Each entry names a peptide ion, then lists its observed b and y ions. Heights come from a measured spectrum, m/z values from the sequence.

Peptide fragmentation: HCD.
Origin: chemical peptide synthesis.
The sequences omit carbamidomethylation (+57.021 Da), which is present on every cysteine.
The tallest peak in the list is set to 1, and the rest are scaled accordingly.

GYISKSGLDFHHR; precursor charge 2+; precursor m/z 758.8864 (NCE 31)
968.470(1.00) "y8";
1183.597(0.46) "y10";
596.305(0.40) "y4";
881.438(0.39) "y7";
592.302(0.37) "y10^2+";
221.092(0.27) "b2";
648.844(0.23) "y11^2+";
1096.565(0.22) "y9";
175.119(0.21) "y1";
334.176(0.17) "b3";
548.786(0.17) "y9^2+";
312.178(0.16) "y2";
711.332(0.16) "y5";
421.208(0.13) "b4";
636.335(0.13) "b6";
730.376(0.10) "y12^2+";
449.237(0.09) "y3";
824.416(0.08) "y6";
921.468(0.08) "b9";
1205.595(0.07) "b11";
1342.654(0.07) "b12";
1296.681(0.05) "y11";
484.738(0.04) "y8^2+";
1068.536(0.03) "b10";
806.441(0.02) "b8";
671.831(0.01) "b12^2+"

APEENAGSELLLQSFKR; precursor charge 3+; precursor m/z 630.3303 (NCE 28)
860.947(1.00) "y15^2+";
665.373(0.90) "y5";
778.457(0.84) "y6";
796.426(0.63) "y14^2+";
537.314(0.53) "y4";
639.364(0.47) "y11^2+";
731.904(0.47) "y13^2+";
674.883(0.37) "y12^2+";
891.541(0.37) "y7";
169.097(0.34) "b2";
885.358(0.32) "b9";
998.443(0.29) "b10";
389.732(0.24) "y6^2+";
175.119(0.16) "y1";
298.140(0.16) "b3";
909.473(0.16) "y16^2+";
446.274(0.13) "y7^2+";
541.225(0.13) "b5";
1111.527(0.13) "b11";
427.182(0.11) "b4";
450.282(0.11) "y3";
502.816(0.11) "y8^2+";
610.854(0.11) "y10^2+";
1004.625(0.11) "y8";
333.190(0.08) "y5^2+";
1277.721(0.08) "y11";
303.214(0.05) "y2";
612.262(0.05) "b6";
669.284(0.05) "b7";
1133.668(0.05) "y9";
269.161(0.03) "y4^2+";
567.338(0.03) "y9^2+";
756.316(0.03) "b8"

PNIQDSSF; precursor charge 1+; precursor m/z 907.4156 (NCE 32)
212.103(1.00) "b2";
325.187(0.48) "b3";
453.246(0.22) "b4";
568.273(0.22) "b5";
583.236(0.08) "y5";
655.305(0.05) "b6";
253.118(0.04) "y2";
166.086(0.02) "y1";
340.150(0.02) "y3";
696.320(0.02) "y6"

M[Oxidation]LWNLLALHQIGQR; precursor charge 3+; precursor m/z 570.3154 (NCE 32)
631.870(1.00) "y11^2+";
738.401(0.79) "y6";
601.342(0.75) "y5";
724.910(0.73) "y12^2+";
922.522(0.63) "y8";
175.119(0.54) "y1";
369.704(0.46) "y6^2+";
461.764(0.44) "y8^2+";
473.283(0.38) "y4";
1035.606(0.36) "y9";
261.127(0.33) "b2";
518.307(0.32) "y9^2+";
851.485(0.32) "y7";
574.849(0.30) "y10^2+";
360.199(0.22) "y3"

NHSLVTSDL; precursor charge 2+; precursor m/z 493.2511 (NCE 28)
551.294(1.00) "b5";
132.102(0.62) "y1";
247.129(0.58) "y2";
854.400(0.58) "b8";
452.225(0.47) "b4";
252.109(0.32) "b2";
652.341(0.24) "b6";
339.141(0.21) "b3";
435.209(0.14) "y4";
326.674(0.10) "b6^2+";
334.161(0.09) "y3";
534.277(0.09) "y5";
739.373(0.09) "b7";
276.150(0.01) "b5^2+"

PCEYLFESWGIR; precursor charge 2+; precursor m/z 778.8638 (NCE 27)
894.447(1.00) "y7";
1299.637(0.80) "y10";
1007.531(0.70) "y8";
1170.594(0.63) "y9";
258.091(0.58) "b2";
387.133(0.52) "b3";
550.197(0.43) "b4";
747.378(0.42) "y6";
1459.667(0.34) "y11";
618.336(0.29) "y5";
663.281(0.24) "b5";
175.119(0.15) "y1";
531.304(0.13) "y4";
345.224(0.12) "y3";
730.337(0.12) "y11^2+";
810.349(0.07) "b6";
939.392(0.05) "b7"

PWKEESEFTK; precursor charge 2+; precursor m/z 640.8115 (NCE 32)
997.484(1.00) "y8";
284.139(0.64) "b2";
869.389(0.63) "y7";
592.285(0.29) "y9^2+";
1183.563(0.27) "y9";
740.346(0.22) "y6";
248.160(0.20) "y2";
147.113(0.17) "y1";
611.304(0.17) "y5";
395.229(0.15) "y3";
499.245(0.14) "y8^2+";
412.234(0.07) "b3";
541.277(0.07) "b4";
886.394(0.06) "b7";
524.271(0.05) "y4";
1033.463(0.05) "b8";
670.320(0.04) "b5";
1134.510(0.03) "b9";
517.235(0.02) "b8^2+";
757.352(0.02) "b6";
443.701(0.01) "b7^2+"

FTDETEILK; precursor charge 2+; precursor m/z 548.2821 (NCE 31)
847.441(1.00) "y7";
948.488(0.53) "y8";
249.123(0.34) "b2";
732.414(0.22) "y6";
603.371(0.19) "y5";
260.197(0.18) "y2";
147.113(0.13) "y1";
373.281(0.12) "y3";
502.324(0.07) "y4";
364.150(0.04) "b3";
474.748(0.03) "y8^2+";
493.193(0.01) "b4";
723.283(0.01) "b6"